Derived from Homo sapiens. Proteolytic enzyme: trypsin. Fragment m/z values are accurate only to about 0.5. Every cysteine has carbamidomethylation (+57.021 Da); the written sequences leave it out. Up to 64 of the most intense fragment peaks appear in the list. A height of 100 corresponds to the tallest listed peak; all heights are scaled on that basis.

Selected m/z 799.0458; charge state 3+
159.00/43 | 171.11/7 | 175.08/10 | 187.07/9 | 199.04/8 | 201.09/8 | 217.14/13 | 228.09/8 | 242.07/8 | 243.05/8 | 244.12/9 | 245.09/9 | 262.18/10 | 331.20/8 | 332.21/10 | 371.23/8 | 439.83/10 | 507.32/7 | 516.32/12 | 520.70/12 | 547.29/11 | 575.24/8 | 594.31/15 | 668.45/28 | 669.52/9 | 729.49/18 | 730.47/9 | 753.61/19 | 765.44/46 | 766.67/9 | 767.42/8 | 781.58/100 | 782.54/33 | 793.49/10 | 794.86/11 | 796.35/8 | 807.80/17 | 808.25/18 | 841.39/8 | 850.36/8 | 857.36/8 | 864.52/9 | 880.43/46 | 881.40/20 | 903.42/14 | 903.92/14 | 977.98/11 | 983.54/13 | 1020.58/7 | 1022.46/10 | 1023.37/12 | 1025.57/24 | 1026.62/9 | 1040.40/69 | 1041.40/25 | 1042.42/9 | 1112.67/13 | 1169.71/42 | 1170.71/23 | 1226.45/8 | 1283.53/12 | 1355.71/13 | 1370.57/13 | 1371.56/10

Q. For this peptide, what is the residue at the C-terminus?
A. R, arginine.

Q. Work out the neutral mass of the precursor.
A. (m/z − 1.00728) × 3 = 2394.116 Da.

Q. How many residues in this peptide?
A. Residues: 21.

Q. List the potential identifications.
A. LADRVIIPFSGWCDGNSNMSR [99%]

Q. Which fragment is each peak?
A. W immonium 159.00 | y1 175.08 | y2-H2O 244.12 | y2 262.18 | b8^2 439.83 | y4 507.32 | y9^2 520.70 | y5 594.31 | b6 668.45 | b6+i 669.52 | y7 765.44 | b7 781.58 | b7+i 782.54 | y14^2 808.25 | y15^2 864.52 | y8 880.43 | y8+i 881.40 | y9-H2O 1022.46 | y9-NH3 1023.37 | b9 1025.57 | b9+i 1026.62 | y9 1040.40 | y9+i 1041.40 | b10 1112.67 | b11 1169.71 | b11+i 1170.71 | y10 1226.45 | y11 1283.53 | b12 1355.71 | y12 1370.57 | y12+i 1371.56

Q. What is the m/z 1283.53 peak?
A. m/z 1283.53 is due to y11, that is, the last 11 residues (GWCDGNSNMSR), charge 1+.

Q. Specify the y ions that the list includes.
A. y1, y2, y4, y5, y7, y8, y9, y10, y11, y12, y14 and y15.

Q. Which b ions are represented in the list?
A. b6, b7, b8, b9, b10, b11 and b12.

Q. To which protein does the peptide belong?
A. Plakophilin-1 (PKP1, Q13835), residues 375 to 395.